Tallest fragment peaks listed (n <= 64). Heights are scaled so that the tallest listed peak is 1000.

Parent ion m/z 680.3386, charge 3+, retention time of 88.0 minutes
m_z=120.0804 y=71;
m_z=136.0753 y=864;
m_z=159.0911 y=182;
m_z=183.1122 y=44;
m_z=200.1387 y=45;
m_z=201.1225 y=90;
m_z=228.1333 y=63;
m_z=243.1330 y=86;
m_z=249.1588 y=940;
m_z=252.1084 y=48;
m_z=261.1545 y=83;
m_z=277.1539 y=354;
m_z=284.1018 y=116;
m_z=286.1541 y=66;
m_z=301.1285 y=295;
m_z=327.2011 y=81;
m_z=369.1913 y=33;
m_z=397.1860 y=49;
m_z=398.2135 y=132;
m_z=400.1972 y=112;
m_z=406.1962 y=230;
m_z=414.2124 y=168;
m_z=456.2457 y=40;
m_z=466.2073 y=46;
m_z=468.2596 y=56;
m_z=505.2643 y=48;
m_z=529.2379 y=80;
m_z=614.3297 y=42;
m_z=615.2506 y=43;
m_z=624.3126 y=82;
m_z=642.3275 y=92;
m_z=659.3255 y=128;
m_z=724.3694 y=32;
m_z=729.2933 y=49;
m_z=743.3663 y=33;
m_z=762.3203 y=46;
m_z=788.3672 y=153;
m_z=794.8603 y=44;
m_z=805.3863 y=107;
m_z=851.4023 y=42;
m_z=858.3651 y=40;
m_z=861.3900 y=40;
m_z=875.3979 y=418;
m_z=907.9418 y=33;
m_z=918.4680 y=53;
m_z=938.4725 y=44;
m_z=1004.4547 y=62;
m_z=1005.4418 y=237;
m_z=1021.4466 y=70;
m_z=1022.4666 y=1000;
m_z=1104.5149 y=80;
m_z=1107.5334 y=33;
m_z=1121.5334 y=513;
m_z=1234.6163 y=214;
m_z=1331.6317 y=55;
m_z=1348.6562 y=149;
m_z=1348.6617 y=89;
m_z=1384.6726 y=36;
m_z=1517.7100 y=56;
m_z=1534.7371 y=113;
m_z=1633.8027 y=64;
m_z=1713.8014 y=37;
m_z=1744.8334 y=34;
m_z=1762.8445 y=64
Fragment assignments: 261.1545 (y2 +NK), 398.2135 (y3 +H), 659.3255 (y5 +FN), 788.3672 (y6 +E), 875.3979 (y7 +S), 1022.4666 (y8 +F), 1121.5334 (y9 +V), 1234.6163 (y10 +L), 1348.6617 (y11 +N), 1534.7371 (y12 +W), 1633.8027 (y13 +V), 1762.8445 (y14 +E), 938.4725 (y15 2+ +L), 277.1539 (b2 +YL), 406.1962 (b3 +E), 505.2643 (b4 +V), 805.3863 (b6 +WN), 918.4680 (b7 +L), 858.3651 (y7-NH3), 1004.4547 (y8-H2O), 1005.4418 (y8-NH3), 1104.5149 (y9-NH3), 1331.6317 (y11-NH3), 1517.7100 (y12-NH3), 1744.8334 (y14-H2O), 249.1588 (a2), 200.1387 (NL-CO internal), 228.1333 (NL internal), 243.1330 (LE internal), 252.1084 (NH internal), 286.1541 (VW internal), 301.1285 (WN internal), 327.2011 (NLV internal), 400.1972 (VWN internal), 414.2124 (WNL internal), 529.2379 (EVWN internal), 120.0804 (imm F), 136.0753 (imm Y), 159.0911 (imm W)
Match: YLEVWNLVFSEFNHNK (prob. 0.99)
Modified residues: none | Chemical formula: C97H135N23O26 | Share of listed intensity explained: 84% | Bonds covered: 13 of 15 | Measured neutral mass: 2037.994 Da

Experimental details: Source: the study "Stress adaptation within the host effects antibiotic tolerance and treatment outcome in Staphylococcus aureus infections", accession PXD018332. In terms of species, the sample is from Staphylococcus aureus. The study asks how host-mediated stress (acidic pH, neutrophils, murine abscesses) and antibiotic treatment promote antibiotic-tolerant persisters in Staphylococcus aureus. Proteomics of insoluble protein fractions was used to link protein aggregation with dormancy and regrowth. Experimental condition: extract: insoluble protein fraction, trypsin digest. The peptides result from digestion with trypsin. Recorded on Q Exactive.